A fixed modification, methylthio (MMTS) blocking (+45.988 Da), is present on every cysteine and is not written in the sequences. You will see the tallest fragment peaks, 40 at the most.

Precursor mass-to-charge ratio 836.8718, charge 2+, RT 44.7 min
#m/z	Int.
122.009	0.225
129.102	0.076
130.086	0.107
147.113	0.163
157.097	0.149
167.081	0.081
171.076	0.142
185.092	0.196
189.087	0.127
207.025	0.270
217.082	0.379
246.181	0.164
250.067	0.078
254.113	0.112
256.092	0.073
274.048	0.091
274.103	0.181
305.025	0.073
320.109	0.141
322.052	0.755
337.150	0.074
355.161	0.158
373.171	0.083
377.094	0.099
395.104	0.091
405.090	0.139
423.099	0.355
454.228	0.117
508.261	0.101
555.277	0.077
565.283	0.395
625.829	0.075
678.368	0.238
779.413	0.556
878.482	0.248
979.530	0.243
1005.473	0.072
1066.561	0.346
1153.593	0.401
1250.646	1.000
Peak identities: 122.009 a1+, 129.102 y1-H2O+, 130.086 y1-NH3+, 147.113 y1+, 157.097 int PS-CO, 167.081 int PS-H2O, 171.076 int ST-H2O, 185.092 int PS, 189.087 int ST, 207.025 b2+, 217.082 int DT, 246.181 y2+, 256.092 int GDT-H2O, 274.103 int GDT, 320.109 int LGC, 322.052 b3+, 373.171 int TPSS, 395.104 a4+, 405.090 b4-H2O+, 423.099 b4+, 508.261 y4+, 565.283 y5+, 625.829 y12++, 678.368 y6+, 779.413 y7+, 878.482 y8+, 979.530 y9+, 1066.561 y10+, 1153.593 y11+, 1250.646 y12+
Leading candidate: CGDTPSSTVTLGCLVK (prob. 99%)
Modifications: only the fixed ones | Chemical formula: C67H117N17O24S4 | Calculated monoisotopic mass: 1671.7340 Da | Precursor mass error: -3.0 ppm | Explained intensity: 89% | Bonds covered: 13 of 15 | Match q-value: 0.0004 | Termini: one end was not made by the enzyme

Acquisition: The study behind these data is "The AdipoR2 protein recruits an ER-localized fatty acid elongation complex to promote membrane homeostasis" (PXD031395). The study's record names Caenorhabditis elegans and Homo sapiens. The sample: strain: HEK293; material: cells; genotype: HA::AdipoR2 stable expression; extract: anti-HA immunoprecipitate; method: Q Exactive HF, HCD. Proteins were subjected to digestion with trypsin. Frag. method: HCD.